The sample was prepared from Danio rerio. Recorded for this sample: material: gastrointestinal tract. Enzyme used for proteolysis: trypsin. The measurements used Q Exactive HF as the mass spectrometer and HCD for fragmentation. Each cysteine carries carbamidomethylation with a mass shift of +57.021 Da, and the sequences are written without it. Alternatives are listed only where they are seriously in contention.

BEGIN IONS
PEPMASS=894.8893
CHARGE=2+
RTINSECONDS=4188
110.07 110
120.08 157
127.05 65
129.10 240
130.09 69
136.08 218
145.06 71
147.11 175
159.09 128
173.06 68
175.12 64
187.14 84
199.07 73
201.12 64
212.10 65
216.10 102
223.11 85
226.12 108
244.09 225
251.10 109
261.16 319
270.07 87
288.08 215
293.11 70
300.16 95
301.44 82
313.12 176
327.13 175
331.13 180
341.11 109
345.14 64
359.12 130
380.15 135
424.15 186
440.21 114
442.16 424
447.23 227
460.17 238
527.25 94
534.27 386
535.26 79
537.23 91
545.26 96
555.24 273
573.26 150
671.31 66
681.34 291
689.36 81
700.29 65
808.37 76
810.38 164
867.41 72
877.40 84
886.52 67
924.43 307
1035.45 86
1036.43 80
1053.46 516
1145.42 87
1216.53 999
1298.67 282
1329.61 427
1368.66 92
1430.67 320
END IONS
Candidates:
1) DN(deam)GATLYENEFSWNK: 98%
Modifications: deamidation on N2; Molecular formula: C79H109N19O29; Precursor error: +0.1 ppm; Matched intensity: 72%; Organism: Danio rerio; Order not fixed by the main ion series: D1-G3
Fragment assignments:
1216.53: y_9
1053.46: y_8
1329.61: y_10
442.16: b_5-H2O
534.27: y_4
1430.67: y_11
261.16: y_2
924.43: y_7
681.34: y_5
555.24: b_6-H2O
129.10: y_1-H2O
460.17: b_5
447.23: y_3
244.09: internal-EN
136.08: immonium Y
288.08: b_3
331.13: a_4
147.11: y_1
810.38: y_6
120.08: immonium F
573.26: b_6
359.12: b_4
159.09: immonium W
341.11: b_4-H2O
216.10: internal-EN-CO
545.26: a_6
270.07: b_3-H2O
1035.45: y_8-H2O
1036.43: y_8-NH3
145.06: internal-N(deam)G-CO
293.11: internal-YE
130.09: y_1-NH3
173.06: internal-N(deam)G
345.14: internal-N(deam)GAT